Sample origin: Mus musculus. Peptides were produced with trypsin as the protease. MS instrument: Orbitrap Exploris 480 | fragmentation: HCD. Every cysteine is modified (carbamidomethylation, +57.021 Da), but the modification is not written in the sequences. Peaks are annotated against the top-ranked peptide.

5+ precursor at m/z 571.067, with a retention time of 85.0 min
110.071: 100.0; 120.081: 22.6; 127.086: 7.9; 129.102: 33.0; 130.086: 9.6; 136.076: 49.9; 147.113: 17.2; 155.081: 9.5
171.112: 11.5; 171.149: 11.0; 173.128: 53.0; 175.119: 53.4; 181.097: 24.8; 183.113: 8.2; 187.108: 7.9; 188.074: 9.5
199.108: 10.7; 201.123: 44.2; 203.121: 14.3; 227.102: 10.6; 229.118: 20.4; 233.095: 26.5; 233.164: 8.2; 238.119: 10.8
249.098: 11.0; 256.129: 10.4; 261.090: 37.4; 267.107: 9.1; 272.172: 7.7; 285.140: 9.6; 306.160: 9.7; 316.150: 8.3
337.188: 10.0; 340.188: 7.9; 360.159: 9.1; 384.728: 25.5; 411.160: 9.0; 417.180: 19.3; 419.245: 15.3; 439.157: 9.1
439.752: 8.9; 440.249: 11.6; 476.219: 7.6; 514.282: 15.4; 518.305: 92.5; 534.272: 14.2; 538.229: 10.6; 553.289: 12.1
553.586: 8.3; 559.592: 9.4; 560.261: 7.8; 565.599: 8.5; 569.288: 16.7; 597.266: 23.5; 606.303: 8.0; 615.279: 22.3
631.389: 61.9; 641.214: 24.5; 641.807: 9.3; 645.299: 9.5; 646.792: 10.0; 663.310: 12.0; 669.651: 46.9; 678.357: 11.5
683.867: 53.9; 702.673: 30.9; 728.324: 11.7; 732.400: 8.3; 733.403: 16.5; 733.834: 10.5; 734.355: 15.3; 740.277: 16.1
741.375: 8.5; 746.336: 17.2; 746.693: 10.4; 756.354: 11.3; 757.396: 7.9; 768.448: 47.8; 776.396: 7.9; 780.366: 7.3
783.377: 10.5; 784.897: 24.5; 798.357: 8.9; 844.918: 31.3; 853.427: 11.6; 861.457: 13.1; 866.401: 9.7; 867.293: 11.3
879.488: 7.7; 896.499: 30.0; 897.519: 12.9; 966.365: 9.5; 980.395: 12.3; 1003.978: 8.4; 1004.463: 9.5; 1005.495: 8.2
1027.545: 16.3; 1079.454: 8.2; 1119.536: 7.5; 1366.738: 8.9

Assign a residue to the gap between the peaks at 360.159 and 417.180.
Measured gap 57.021 versus residue mass 57.021: a match to glycine (G).

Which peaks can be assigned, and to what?
175.119 → y1 +R
518.305 → y5
631.389 → y6 +L
768.448 → y7 +H
384.728 → y7²⁺
896.499 → y8 +Q
1027.545 → y9 +M
514.282 → y9²⁺
1366.738 → y12 +PEL
683.867 → y12²⁺
741.375 → y13²⁺ +D
784.897 → y14²⁺ +S
853.427 → y15²⁺ +H
569.288 → y15³⁺
1003.978 → y18²⁺ +GDE
669.651 → y18³⁺
702.673 → y19³⁺ +V
261.090 → b2 +ME
360.159 → b3 +V
417.180 → b4 +G
615.279 → b6 +PT
879.488 → y8-NH3
439.752 → y8-H2O²⁺
844.918 → y15-NH3²⁺
597.266 → b6-H2O
233.095 → a2
127.086 → internal-GP-CO
155.081 → internal-GP
171.112 → internal-LG
181.097 → internal-PT-H2O
199.108 → internal-PT
201.123 → internal-EV-CO
227.102 → internal-PE
229.118 → internal-EV
238.119 → internal-GPT-H2O
249.098 → internal-EH-H2O
256.129 → internal-GPT
267.107 → internal-EH
340.188 → internal-PEL
439.157 → internal-GDEH
110.071 → H immonium

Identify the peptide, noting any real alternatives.
MEVGPTMVGDEHSDPELMQHLGASKR
Chance of being right: 0.99
Other possibilities: none in contention

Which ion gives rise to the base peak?
The ion H immonium accounts for m/z 110.071: the immonium ion of histidine.